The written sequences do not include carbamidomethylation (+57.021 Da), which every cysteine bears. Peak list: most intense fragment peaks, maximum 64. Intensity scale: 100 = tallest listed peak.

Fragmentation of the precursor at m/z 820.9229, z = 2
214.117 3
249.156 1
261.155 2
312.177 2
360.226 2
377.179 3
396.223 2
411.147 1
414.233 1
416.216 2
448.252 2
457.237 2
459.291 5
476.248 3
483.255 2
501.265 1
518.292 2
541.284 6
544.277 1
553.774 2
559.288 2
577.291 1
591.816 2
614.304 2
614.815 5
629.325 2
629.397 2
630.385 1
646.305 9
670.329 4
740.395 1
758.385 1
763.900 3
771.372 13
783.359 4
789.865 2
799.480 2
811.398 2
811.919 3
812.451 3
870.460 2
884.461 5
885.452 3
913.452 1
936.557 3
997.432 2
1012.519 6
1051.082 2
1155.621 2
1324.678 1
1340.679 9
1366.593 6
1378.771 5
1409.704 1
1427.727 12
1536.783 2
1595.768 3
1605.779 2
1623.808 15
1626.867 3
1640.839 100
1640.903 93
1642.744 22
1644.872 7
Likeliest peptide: NVSLSQQLTETQHR
ID confidence: high
Chemical formula: C67H113N23O25
Bonds covered: 11 of 13
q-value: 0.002
Protein: Golgin subfamily A member 3 (GOLGA3, Q08378)
Organism: Homo sapiens
Measured neutral mass: 1639.831 Da
Peak labels: 214.117: b_2, 312.177: y_2, 396.223: b_4-H2O, 414.233: b_4, 483.255: b_5-H2O, 501.265: b_5, 541.284: y_4, 614.304: y_10++, 629.325: b_6, 670.329: y_5, 763.900: y_13++, 771.372: y_6, 811.919: p-H2O++, 870.460: b_8, 884.461: y_7, 1012.519: y_8, 1340.679: y_11, 1409.704: y_12-H2O, 1427.727: y_12, 1640.839: p

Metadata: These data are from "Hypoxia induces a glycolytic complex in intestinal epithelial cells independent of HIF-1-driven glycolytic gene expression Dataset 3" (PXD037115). The sample is from Homo sapiens. Recorded for this sample: strain: Caco-2; material: cells. The enzyme used for digestion was trypsin. Spectrometer: Q Exactive. Fragment m/z values are singly charged equivalents where a charge could be assigned, and as recorded otherwise.